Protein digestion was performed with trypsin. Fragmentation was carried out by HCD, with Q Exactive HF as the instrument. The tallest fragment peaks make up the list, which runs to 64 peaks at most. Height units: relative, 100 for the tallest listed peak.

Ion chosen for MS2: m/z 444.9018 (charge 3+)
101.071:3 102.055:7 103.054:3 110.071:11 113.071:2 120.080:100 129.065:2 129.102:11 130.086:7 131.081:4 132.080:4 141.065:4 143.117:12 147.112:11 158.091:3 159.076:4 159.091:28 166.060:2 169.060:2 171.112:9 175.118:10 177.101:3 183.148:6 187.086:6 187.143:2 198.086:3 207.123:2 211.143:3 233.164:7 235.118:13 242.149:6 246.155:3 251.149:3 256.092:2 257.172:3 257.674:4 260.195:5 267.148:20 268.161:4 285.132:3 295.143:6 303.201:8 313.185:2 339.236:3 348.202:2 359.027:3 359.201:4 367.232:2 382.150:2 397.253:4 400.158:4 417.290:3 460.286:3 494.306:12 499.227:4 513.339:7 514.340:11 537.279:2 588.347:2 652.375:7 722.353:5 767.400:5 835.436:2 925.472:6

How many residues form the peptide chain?
12 amino acid residues.

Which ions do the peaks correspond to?
147.11 y1 +K, 260.20 y2 +L, 397.25 y3 +H, 494.31 y4 +P, 652.38 y6 +SA, 767.40 y7 +D, 925.47 y9 +GT, 295.14 b2 +FF, 129.10 y1-H2O, 130.09 y1-NH3, 267.15 a2, 131.08 GT-CO internal, 141.07 GT-H2O internal, 143.12 LG-CO internal, 159.08 GT internal, 171.11 LG internal, 207.12 PH-CO internal, 235.12 PH internal, 251.15 HL internal, 348.20 PHL internal, 110.07 immonium H, 120.08 immonium F

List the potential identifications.
FFLGTDSAPHLK, 99%
Probably mixed in: HFDVIEQTLAR (3+, m/z 443.57): 175.12 y1, 246.16 y2, 285.13 b2, 400.16 b3, 460.29 y4, 499.23 b4, 588.35 y5